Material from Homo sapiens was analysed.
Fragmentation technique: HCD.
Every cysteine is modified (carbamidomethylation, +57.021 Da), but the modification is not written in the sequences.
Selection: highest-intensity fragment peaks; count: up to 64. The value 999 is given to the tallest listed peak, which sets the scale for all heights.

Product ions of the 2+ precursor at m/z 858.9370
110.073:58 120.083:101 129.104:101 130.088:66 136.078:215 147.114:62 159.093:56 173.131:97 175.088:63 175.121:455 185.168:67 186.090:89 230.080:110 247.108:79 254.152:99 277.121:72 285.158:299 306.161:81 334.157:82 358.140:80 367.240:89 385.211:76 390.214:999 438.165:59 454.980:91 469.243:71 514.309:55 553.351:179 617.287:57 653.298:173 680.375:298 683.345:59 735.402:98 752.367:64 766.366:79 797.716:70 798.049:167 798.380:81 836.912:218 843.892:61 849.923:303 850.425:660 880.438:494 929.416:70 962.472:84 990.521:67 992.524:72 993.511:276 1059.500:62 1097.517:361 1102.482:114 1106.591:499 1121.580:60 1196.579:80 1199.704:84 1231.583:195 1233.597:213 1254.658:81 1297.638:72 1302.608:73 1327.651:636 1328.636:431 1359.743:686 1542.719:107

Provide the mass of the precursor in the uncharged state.
By the relation M = (m/z − 1.00728) × 2, M is 1715.859 Da.

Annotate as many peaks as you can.
175.121 = y1 +R | 653.298 = y5 | 752.367 = y6 +V | 993.511 = y8 +IQ | 1106.591 = y9 +L | 1359.743 = y12 +PGV | 680.375 = y12²⁺ | 230.080 = b2 +DN | 358.140 = b3 +Q | 735.402 = y13-H2O²⁺ | 438.165 = b4-NH3 | 850.425 = precursor-NH3²⁺ | 254.152 = int. PGV | 367.240 = int. PGVL | 136.078 = Y immonium

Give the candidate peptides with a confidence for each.
DNQPGVLIQVYEGER
Estimated confidence: 0.99

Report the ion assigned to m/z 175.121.
For m/z 175.121, the assignment is y1: the last residue (R), charge 1+.

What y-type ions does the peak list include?
y1, y5, y6, y8, y9 and y12.

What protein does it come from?
Heat shock 70 kDa protein 1-like (HSPA1L, P34931), residues 435 to 449 (other genes whose proteins hold it: 3).

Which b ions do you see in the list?
b2 and b3.